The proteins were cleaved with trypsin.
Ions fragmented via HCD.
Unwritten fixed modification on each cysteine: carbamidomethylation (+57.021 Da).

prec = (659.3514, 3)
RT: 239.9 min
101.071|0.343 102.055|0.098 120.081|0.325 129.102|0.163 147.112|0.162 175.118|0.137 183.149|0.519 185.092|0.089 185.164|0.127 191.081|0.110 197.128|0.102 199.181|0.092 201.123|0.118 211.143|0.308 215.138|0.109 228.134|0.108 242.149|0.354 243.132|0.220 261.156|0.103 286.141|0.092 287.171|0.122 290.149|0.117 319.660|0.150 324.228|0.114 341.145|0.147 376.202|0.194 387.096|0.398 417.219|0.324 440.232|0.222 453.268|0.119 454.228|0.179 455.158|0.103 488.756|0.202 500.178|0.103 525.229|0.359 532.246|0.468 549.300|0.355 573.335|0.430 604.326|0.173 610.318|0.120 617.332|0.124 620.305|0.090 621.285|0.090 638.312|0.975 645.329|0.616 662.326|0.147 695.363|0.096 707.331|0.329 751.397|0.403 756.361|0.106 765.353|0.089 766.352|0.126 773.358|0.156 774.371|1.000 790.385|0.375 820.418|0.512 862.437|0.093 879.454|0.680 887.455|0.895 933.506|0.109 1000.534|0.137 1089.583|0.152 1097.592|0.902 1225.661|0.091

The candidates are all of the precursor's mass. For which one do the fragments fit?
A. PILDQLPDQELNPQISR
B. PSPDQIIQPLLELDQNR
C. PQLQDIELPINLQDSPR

(B)

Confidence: near certain, 99%
Ion assignments:
imm(Q): 101.071
imm(E): 102.055
y1: 175.118
internal-PL-CO: 183.149
b2: 185.092
internal-PL: 211.143
internal-LE-CO: 215.138
internal-QI: 242.149
internal-LE: 243.132
internal-PLL: 324.228
internal-PDQ: 341.145
y3: 417.219
internal-PLLE: 453.268
internal-PDQI: 454.228
b5: 525.229
y4: 532.246
y9++: 549.300
y10-H2O++: 604.326
a6: 610.318
b6-H2O: 620.305
b6-NH3: 621.285
b6: 638.312
y5: 645.329
b7: 751.397
y6-H2O: 756.361
y6: 774.371
b8: 879.454
y7: 887.455
y8: 1000.534
b10: 1089.583
y9: 1097.592